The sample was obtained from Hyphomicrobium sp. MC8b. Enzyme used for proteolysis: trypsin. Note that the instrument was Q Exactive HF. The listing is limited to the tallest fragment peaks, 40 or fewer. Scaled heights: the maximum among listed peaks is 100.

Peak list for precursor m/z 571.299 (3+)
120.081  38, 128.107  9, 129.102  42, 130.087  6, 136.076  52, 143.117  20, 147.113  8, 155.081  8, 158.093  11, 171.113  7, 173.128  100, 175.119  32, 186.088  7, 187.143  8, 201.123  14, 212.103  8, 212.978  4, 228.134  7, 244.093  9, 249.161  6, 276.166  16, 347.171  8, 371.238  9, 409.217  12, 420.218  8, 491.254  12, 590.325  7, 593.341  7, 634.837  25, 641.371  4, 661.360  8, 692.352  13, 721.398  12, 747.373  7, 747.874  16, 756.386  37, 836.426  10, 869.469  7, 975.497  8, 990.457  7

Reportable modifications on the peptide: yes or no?
No.

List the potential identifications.
TVQDYIRDGAAIYAR (99%)

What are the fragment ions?
175.12 y1 +R
409.22 y3 +YA
593.34 y5 +AI
721.40 y7 +GA
836.43 y8 +D
634.84 y11^2+ +YIR
692.35 y12^2+ +D
756.39 y13^2+ +Q
201.12 b2 +TV
158.09 y1-NH3
975.50 y9-NH3
747.37 y13-H2O^2+
747.87 y13-NH3^2+
173.13 a2
228.13 VQ internal
244.09 QD internal
136.08 imm. Y

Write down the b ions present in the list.
b2.

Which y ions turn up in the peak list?
y1, y3, y5, y7, y8, y11, y12 and y13.

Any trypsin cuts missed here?
1: after R7.

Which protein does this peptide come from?
Precorrin-8X methylmutase (SAMN04488557_0516, A0A1I7MVY2, Hyphomicrobium facile), residues 2 to 16.